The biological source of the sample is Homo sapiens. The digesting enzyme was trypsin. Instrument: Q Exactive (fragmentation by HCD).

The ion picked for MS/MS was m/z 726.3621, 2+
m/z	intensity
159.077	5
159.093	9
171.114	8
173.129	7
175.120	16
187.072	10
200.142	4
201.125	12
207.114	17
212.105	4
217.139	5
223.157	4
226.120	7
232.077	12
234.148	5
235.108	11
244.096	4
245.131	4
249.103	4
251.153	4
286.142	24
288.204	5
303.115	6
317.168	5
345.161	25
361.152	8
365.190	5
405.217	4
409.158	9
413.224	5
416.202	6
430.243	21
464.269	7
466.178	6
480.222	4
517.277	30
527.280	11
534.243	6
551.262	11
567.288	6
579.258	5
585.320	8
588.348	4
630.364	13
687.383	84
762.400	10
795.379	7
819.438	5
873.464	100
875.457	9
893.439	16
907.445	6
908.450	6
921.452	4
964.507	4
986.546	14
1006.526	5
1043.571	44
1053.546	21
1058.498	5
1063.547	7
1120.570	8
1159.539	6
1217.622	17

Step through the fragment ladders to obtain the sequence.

Taking the precursor at m/z 726.3621 with its charge of 2+, we get a neutral mass of 1450.710 Da.

y series, reading in from the C-terminus, initial value water plus a proton (19.018):
y1 175.120: +156.102 = R
y? 430.243: +255.123 = a gap of unknown composition
y? 517.277: +87.034 = S
y? 630.364: +113.087 = L/I
y? 687.383: +57.019 = G
y? 873.464: +186.081 = W
y? 986.546: +113.082 = L/I
y? 1043.571: +57.025 = G
y? 1217.622: +174.051 = perhaps S + S
Delta mass, final y ion to intact peptide (MH+): 234.09 = a gap (could be A + Y, or F + S, or H + P, in either order)

With a proton (1.007) as the starting point, the b ladder from the N-terminus reads:
b2 235.108: +234.101 = a gap (could be A + Y, or F + S, or H + P, in either order)
b? 409.158: +174.050 = perhaps S + S
b? 466.178: +57.020 = G
b? 579.258: +113.080 = L/I

These singly charged ions give only part of the sequence: [gap 234.101][gap 174.050]GLWGLS[gap 255.123]R. I and L are not distinguished.

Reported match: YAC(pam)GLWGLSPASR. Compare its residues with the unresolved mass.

234.101 = YA (calculated 234.100)
174.050 = C(pam) (calculated 174.046)
255.123 = PAS (calculated 255.122)
The whole peptide comes to 1450.703 Da, against 1450.710 measured.

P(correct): 90%
Explained peaks:
| m/z | ion |
|---|---|
| 159.08 | internal-AS |
| 159.09 | W immonium |
| 171.11 | internal-GL |
| 173.13 | internal-LS-CO |
| 175.12 | y1 |
| 201.13 | internal-LS |
| 207.11 | a2 |
| 232.08 | internal-C(pam)G |
| 235.11 | b2 |
| 303.12 | internal-AC(pam)G |
| 345.16 | internal-C(pam)GL |
| 409.16 | b3 |
| 416.20 | internal-AC(pam)GL |
| 430.24 | y4 |
| 466.18 | b4 |
| 517.28 | y5 |
| 579.26 | b5 |
| 630.36 | y6 |
| 687.38 | y7 |
| 873.46 | y8 |
| 986.55 | y9 |
| 1043.57 | y10 |
| 1217.62 | y11 |